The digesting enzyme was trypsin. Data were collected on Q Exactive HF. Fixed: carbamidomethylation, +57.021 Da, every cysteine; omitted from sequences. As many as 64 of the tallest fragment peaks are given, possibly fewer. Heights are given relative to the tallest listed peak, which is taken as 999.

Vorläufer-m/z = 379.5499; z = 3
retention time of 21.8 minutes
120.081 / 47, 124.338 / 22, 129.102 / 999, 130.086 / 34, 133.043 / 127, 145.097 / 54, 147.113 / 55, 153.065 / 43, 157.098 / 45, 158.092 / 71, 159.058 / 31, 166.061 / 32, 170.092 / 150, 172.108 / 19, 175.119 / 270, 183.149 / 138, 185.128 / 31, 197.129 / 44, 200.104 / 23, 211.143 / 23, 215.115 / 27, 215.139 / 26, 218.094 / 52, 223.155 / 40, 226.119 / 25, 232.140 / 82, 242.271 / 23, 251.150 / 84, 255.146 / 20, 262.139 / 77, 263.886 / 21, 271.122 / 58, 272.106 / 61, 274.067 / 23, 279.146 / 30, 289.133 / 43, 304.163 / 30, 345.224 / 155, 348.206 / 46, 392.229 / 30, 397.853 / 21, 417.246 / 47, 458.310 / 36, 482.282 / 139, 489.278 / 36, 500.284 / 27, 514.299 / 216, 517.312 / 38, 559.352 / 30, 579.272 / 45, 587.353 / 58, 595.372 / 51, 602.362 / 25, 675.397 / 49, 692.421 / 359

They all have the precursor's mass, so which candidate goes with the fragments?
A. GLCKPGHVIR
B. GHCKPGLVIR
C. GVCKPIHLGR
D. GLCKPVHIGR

C
Count the b and y ions that match: 1 for A, 1 for B, 7 for C and 4 for D.

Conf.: 99%
Annotated peaks:
a2 129.102
Imm-C(cam) 133.043
b2 157.098
y1-NH3 158.092
y1 175.119
internal PI-CO 183.149
internal PI 211.143
y2-NH3 215.115
internal IH-CO 223.155
y2 232.140
internal IH 251.150
a3 289.133
y3 345.224
internal PIH 348.206
y4 482.282
y5 595.372
y6-NH3 675.397
y6 692.421